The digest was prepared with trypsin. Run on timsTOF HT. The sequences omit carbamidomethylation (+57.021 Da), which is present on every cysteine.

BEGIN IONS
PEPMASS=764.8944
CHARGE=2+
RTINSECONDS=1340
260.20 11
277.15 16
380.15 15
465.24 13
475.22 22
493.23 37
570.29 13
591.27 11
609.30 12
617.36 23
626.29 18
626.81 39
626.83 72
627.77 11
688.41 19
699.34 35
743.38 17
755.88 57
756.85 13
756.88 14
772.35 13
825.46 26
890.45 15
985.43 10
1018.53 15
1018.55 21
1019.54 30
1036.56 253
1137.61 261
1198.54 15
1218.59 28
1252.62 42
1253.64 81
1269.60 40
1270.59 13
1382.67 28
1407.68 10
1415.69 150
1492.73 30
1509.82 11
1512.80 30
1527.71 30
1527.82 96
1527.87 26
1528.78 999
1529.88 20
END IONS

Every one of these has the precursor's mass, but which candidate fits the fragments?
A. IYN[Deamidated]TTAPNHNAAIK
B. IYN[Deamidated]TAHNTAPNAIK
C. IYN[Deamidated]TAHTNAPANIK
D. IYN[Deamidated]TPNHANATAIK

Best fit: D
Matching b and y ions: 11 for A, 11 for B, 10 for C and 14 for D.

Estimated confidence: 99%
Marked peaks:
y2	260.20
b2	277.15
internal YN[Deamidated]T	380.15
a4	465.24
b4-H2O	475.22
b4	493.23
b11-NH3++	591.27
y6	617.36
b12-H2O++	626.29
y12++	626.81
y7	688.41
y13-H2O++	699.34
prec-H2O++	755.88
y8	825.46
y10-H2O	1018.55
y10-NH3	1019.54
y10	1036.56
y11	1137.61
b11	1198.54
y12	1252.62
b12	1269.60
b13	1382.67
y13	1415.69
prec	1528.78